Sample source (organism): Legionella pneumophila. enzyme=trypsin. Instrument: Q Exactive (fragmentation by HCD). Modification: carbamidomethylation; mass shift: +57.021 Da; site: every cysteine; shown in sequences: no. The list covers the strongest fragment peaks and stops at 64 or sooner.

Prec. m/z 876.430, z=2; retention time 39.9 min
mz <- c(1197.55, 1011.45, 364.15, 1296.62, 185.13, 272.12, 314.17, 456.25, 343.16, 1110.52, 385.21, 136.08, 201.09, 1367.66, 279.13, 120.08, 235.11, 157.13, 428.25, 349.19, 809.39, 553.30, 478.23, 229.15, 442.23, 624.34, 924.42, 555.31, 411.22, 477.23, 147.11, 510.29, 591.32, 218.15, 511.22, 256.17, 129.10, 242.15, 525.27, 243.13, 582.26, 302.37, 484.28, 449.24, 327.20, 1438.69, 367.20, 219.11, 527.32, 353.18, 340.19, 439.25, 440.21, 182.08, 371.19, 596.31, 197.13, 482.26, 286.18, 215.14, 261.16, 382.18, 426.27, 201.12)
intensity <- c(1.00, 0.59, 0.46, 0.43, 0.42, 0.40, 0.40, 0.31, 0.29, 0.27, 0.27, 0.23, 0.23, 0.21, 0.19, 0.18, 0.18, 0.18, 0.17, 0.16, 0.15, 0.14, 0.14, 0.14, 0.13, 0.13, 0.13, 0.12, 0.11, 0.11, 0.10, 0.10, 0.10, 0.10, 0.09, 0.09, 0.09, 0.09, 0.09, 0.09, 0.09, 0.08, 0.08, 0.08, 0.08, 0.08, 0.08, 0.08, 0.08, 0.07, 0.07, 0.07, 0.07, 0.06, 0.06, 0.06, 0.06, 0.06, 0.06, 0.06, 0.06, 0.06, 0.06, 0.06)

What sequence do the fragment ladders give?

The 2+ precursor ion, m/z 876.430, has neutral mass 1750.845 Da.

Here is the y series, read from the C-terminus and starting from water plus a proton (19.018):
y1 147.11: +128.09 = K
y2 218.15: +71.04 = A
y3 349.19: +131.04 = M
y4 478.23: +129.04 = E
y5 591.32: +113.09 = L/I
y7 809.39: +218.07 = a gap that fits A + M(+15.99), or M + S (order open)
y8 924.42: +115.03 = D
y9 1011.45: +87.03 = S
y10 1110.52: +99.07 = V
y11 1197.55: +87.03 = S
y12 1296.62: +99.07 = V
y13 1367.66: +71.04 = A
y14 1438.69: +71.03 = A
Last y -> MH+ (whole peptide): 313.16 = unidentified residues

From a start of one proton (1.007), the b ions read from the N-terminal end:
b2 185.13: +184.12 = a gap that fits A + L/I (order open)
b3 314.17: +129.04 = E
b4 385.21: +71.04 = A
b5 456.25: +71.04 = A
b6 555.31: +99.06 = V

Putting the steps together: (184.12 Da)EAAVSVSD(218.07 Da)LEMAK. This is not a full sequence. Any L could be I.

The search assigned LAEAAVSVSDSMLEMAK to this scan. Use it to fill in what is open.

LA accounts for the 184.12 gap (calc. 184.121).
SM accounts for the 218.07 gap (calc. 218.073).
Calculated mass 1750.848 Da; observed 1750.845 Da.

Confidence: near certain
Peak identities: y11 1197.55 | y9 1011.45 | y12 1296.62 | b2 185.13 | int AEA 272.12 | b3 314.17 | b5 456.25 | int AEAA 343.16 | y10 1110.52 | b4 385.21 | int AE 201.09 | y13 1367.66 | a2 157.13 | a5 428.25 | y3 349.19 | y7 809.39 | y4 478.23 | b7-H2O 624.34 | y8 924.42 | b6 555.31 | y1 147.11 | y5 591.32 | y2 218.15 | y1-H2O 129.10 | int AAV 242.15 | int LE 243.13 | y14 1438.69 | b4-H2O 367.20 | a6 527.32 | int EAAV 371.19 | a3 286.18 | int LE-CO 215.14 | y2-NH3 201.12